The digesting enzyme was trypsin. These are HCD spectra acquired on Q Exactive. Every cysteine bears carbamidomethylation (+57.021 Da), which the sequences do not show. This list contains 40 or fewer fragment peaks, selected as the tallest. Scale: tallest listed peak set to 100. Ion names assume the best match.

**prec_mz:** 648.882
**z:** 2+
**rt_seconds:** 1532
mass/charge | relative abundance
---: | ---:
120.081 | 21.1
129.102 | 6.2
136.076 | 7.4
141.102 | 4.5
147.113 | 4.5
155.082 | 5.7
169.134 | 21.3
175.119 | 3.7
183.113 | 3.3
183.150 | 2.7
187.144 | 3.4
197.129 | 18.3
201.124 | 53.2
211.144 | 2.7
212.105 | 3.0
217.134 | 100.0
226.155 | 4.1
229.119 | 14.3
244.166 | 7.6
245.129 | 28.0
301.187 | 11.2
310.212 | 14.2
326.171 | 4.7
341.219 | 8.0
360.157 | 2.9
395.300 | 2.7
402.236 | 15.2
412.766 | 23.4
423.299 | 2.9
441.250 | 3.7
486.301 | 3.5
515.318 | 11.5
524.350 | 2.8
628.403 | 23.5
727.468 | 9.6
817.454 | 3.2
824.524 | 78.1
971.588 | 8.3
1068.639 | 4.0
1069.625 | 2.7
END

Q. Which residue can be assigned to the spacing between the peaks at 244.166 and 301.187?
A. Subtraction gives 57.021, which matches the residue mass of glycine (G) (57.021).

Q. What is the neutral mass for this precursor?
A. 1295.749 Da, obtained as 2 × (m/z − 1.00728).

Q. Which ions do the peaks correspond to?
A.
217.134  PF-CO internal
824.524  y8
201.124  a2
245.129  PF internal
628.403  y6
412.766  y8++
169.134  PV-CO internal
120.081  imm F
197.129  PV internal
402.236  y4
229.119  b2
310.212  PVI internal
515.318  y5
301.187  y3
727.468  y7
971.588  y9
244.166  y2
129.102  y1-H2O
155.082  GP internal
326.171  b3
147.113  y1
226.155  y2-H2O
1068.639  y10
441.250  PFPV internal
486.301  y9++
423.299  PVIL internal
211.144  LP internal
183.150  LP-CO internal

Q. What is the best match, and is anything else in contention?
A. DLPFPVILTGPK
Estimated confidence: 99%

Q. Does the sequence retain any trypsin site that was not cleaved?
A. None were missed.